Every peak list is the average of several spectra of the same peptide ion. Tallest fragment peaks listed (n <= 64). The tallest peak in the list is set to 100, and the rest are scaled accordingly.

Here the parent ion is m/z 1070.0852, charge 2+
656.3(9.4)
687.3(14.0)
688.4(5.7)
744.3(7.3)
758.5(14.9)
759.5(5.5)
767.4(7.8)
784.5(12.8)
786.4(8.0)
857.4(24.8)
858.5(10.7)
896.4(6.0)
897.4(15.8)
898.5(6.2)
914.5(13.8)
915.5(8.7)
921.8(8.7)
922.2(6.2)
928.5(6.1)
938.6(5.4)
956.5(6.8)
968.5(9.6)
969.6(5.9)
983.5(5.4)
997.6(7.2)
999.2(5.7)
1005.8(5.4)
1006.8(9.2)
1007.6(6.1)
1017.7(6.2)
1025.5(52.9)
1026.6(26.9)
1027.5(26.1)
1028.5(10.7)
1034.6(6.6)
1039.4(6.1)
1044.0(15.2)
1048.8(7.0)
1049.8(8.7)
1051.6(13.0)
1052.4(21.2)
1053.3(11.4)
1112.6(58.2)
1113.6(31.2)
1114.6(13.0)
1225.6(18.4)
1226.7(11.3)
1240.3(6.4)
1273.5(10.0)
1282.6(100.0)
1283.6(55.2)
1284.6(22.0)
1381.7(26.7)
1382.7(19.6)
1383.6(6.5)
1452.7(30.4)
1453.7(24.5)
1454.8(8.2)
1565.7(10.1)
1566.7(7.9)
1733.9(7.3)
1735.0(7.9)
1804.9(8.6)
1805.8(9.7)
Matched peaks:
  656.3 y6
  784.5 y7
  897.4 y8
  968.5 y9
  1025.5 y10
  1112.6 y11
  1225.6 y12
  1282.6 y13
  1381.7 y14
  1452.7 y15
  1565.7 y16
  921.8 y18++
  1034.6 y20++
  687.3 b6
  758.5 b7
  857.4 b8
  914.5 b9
  1114.6 b11
  1733.9 b17
  1804.9 b18
  767.4 y7-NH3
  896.4 b9-H2O
  688.4 b6 iso1
  759.5 b7 iso1
  858.5 b8 iso1
  898.5 y8 iso1
  915.5 b9 iso1
  969.6 y9 iso1
  1026.6 y10 iso1
  1113.6 y11 iso1
  1226.7 y12 iso1
  1283.6 y13 iso1
  1382.7 y14 iso1
  1453.7 y15 iso1
  1566.7 y16 iso1
  1735.0 b17 iso1
  1805.8 b18 iso1
Rank 1: APELYIAVGISGAIQHLAGMK
Certainty: 99%
Mods: none; Molecular formula: C97H159N25O27S; Monoisotopic mass: 2138.1558 Da; Explained intensity: 73%; Bonds covered: 15 of 20; Source protein: Electron transfer flavoprotein subunit alpha, mitochondrial (Etfa, P13803); Residues: 271-291; Organism: Rattus norvegicus

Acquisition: Species of origin: Rattus norvegicus. Which fragmentation method? CID. Expect fragment mass errors of up to 0.5 m/z.